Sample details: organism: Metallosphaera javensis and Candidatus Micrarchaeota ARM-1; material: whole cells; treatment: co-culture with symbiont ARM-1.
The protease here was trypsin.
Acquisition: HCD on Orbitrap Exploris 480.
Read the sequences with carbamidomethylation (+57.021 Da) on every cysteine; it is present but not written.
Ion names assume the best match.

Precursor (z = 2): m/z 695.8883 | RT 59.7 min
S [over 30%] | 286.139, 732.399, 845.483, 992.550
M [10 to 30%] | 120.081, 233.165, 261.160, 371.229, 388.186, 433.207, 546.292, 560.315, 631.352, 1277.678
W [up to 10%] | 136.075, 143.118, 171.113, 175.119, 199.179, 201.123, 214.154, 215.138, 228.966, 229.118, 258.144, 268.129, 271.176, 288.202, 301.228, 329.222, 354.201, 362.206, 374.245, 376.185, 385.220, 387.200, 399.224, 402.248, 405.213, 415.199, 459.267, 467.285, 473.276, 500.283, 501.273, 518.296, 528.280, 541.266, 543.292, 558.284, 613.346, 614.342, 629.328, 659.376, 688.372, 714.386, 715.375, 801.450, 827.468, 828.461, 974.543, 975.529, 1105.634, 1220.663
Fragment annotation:
mz,ion
120.081,imm. F
143.118,a2
171.113,b2
175.119,y1
201.123,int. DL-CO
215.138,int. IT
229.118,int. DL
233.165,int. LF-CO
258.144,a3
261.160,int. LF
268.129,b3-H2O
271.176,y2-NH3
286.139,b3
288.202,y2
362.206,int. FIT
371.229,a4
374.245,int. LFI
376.185,int. DLF
385.220,y3-NH3
399.224,b4
402.248,y3
433.207,int. GDLF
459.267,y4
518.296,a5
528.280,b5-H2O
543.292,y5-NH3
546.292,b5
560.315,y5
613.346,y6-H2O
631.352,y6
659.376,b6
714.386,y7-H2O
715.375,y7-NH3
732.399,y7
827.468,y8-H2O
828.461,y8-NH3
845.483,y8
974.543,y9-H2O
975.529,y9-NH3
992.550,y9
1105.634,y10
1220.663,y11
1277.678,y12
Best hit: IGDLFITATGNIR, very high
Precursor mass error: +0.3 ppm; Explained intensity: 90%; Precursor neutral mass: 1389.762 Da